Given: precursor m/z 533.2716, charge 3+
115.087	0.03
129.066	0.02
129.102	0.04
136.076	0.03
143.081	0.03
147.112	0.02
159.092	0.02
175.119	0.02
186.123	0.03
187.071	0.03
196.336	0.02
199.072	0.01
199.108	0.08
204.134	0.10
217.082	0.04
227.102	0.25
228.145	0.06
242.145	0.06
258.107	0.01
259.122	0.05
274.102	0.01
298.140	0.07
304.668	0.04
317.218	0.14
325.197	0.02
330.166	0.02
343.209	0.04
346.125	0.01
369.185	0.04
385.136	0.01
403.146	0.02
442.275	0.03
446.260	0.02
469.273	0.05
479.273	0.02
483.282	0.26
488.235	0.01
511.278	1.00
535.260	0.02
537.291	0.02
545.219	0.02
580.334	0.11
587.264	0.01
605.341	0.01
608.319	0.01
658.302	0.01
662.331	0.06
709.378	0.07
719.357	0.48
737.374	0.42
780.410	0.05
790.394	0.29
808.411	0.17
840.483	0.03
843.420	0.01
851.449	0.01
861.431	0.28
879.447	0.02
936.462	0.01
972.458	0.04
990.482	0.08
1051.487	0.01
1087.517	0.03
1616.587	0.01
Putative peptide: RAPWPEAAGESELGK
Certainty: very high, 99%
Modifications: none; Monoisotopic mass: 1596.7896 Da; Matched intensity: 88%; Protein: glutamine--tRNA ligase (SMACR_03036, A0A8S8ZTZ8); Protein positions: 595-609; Protein's organism: Sordaria macrospora
Ions assigned: {"147.112": "y1", "204.134": "y2", "317.218": "y3", "446.260": "y4", "662.331": "y6", "719.357": "y7", "790.394": "y8", "861.431": "y9", "990.482": "y10", "1087.517": "y11", "228.145": "b2", "325.197": "b3", "511.278": "b4", "304.668": "b5^2+", "737.374": "b6", "369.185": "b6^2+", "808.411": "b7", "879.447": "b8", "936.462": "b9", "129.102": "y1-H2O", "186.123": "y2-H2O", "843.420": "y9-H2O", "972.458": "y10-H2O", "535.260": "y11-H2O^2+", "483.282": "a4", "709.378": "a6", "780.410": "a7", "851.449": "a8", "115.087": "int. AA-CO", "129.066": "int. AG", "143.081": "int. AA", "187.071": "int. GE", "199.072": "int. ES-H2O", "199.108": "int. PE-CO", "217.082": "int. ES", "227.102": "int. PE", "258.107": "int. AGE", "274.102": "int. GES", "298.140": "int. PEA", "346.125": "int. ESE", "403.146": "int. GESE", "159.092": "immonium W"}
Further peaks fit a co-eluting peptide: LTDETC[Carbamidomethyl]ASDYVAPR/3 at m/z 533.24, with y1 175.119, b3 330.166, y3 343.209, y4 442.275, y5 605.341

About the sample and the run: In terms of species, the sample is from Sordaria macrospora. Proteolytic enzyme: trypsin.